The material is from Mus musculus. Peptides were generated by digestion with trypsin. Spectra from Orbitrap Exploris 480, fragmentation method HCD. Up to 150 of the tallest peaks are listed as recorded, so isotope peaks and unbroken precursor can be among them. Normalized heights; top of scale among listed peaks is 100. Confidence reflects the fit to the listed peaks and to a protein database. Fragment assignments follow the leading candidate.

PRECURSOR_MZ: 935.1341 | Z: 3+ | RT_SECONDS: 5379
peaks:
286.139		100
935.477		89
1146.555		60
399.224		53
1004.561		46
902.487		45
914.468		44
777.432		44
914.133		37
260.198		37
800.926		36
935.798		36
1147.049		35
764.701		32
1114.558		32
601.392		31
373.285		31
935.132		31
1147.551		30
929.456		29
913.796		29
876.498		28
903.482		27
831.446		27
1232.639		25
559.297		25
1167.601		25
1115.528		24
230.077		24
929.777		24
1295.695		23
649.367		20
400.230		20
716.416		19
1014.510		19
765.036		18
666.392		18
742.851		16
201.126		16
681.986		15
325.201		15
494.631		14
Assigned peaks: 260.198 y2 +LK, 373.285 y3 +L, 601.392 y5 +LD, 716.416 y6 +D, 831.446 y7 +D, 902.487 y8 +A, 1232.639 y11 +DSK, 1146.555 y19 2+, 286.139 b3 +GEV, 399.224 b4 +L, 649.367 b6 +IH, 777.432 b7 +Q, 876.498 b8 +V, 1004.561 b9 +Q, 1167.601 b10 +Y, 1295.695 b11 +Q, 913.796 p-CH4SO 3+, 929.456 p-NH3 3+, 935.132 p 3+, 400.230 b4 iso1, 914.133 p-CH4SO 3+ iso1, 914.468 p-CH4SO 3+ iso2, 1147.049 y19 2+ iso1, 1147.551 y19 2+ iso2
Putative peptide: GEVLIHQVQYQEM(ox)DSKADDLDLLK (secure)
PTMs: oxidation on M13
Calculated monoisotopic mass: 2802.3746 Da
Mass error: +2.1 ppm
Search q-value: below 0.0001
From protein: Scavenger receptor cysteine-rich type 1 protein M130 (Cd163, Q2VLH6)
Protein's organism: Mus musculus
Stretches of unproven order: G1-V3, E12-M13, D14-K16, L20-D21, L23-K24